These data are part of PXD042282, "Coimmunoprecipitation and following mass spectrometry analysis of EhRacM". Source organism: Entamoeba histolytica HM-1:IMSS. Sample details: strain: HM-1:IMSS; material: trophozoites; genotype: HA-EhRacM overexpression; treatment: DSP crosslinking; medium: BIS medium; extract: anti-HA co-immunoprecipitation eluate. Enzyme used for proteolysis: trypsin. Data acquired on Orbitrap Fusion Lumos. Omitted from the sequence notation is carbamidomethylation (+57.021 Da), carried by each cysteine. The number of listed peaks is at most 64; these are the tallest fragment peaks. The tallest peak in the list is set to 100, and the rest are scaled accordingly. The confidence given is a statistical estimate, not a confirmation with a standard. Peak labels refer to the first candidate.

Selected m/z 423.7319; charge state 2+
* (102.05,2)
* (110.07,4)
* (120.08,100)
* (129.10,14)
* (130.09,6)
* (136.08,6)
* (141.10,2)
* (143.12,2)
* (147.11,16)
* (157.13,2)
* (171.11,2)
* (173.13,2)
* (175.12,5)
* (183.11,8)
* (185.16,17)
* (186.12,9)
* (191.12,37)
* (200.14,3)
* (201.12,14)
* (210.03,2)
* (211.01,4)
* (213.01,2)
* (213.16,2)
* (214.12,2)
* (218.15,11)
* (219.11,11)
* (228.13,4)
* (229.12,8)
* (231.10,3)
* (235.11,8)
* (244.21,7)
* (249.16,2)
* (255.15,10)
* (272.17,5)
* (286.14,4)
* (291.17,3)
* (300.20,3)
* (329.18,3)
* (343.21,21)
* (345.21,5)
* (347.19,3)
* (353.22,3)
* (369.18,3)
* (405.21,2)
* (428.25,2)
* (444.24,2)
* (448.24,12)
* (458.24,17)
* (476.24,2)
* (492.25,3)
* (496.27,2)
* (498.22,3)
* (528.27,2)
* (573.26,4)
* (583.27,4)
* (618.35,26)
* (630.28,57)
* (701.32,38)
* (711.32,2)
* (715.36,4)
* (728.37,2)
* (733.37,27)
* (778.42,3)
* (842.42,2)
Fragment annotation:
| m/z | ion |
|---|---|
| 147.11 | y1 |
| 218.15 | y2 |
| 347.19 | y3 |
| 448.24 | y4 |
| 618.35 | y6 |
| 733.37 | y7 |
| 229.12 | b2 |
| 286.14 | b3 |
| 129.10 | y1-H2O |
| 130.09 | y1-NH3 |
| 200.14 | y2-H2O |
| 329.18 | y3-H2O |
| 715.36 | y7-H2O |
| 201.12 | a2 |
| 102.05 | immonium E |
Ranked matches:
1. LDGITEAK (prob. 99%)
PTMs: none; Calculated monoisotopic mass: 845.4494 Da; Mass error: -0.2 ppm; Bonds covered: 7 of 7; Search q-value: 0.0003; From protein: Coatomer subunit delta (EHI_126990, A0A8U0WP69); Taxon: Entamoeba histolytica; Neutral mass: 845.449 Da
Apparently also in the isolation window: VINVNHVM[+15.9949]PTK (3+), giving b2 213.16, y3 345.21, y4 492.25, y6 728.37, y7 842.42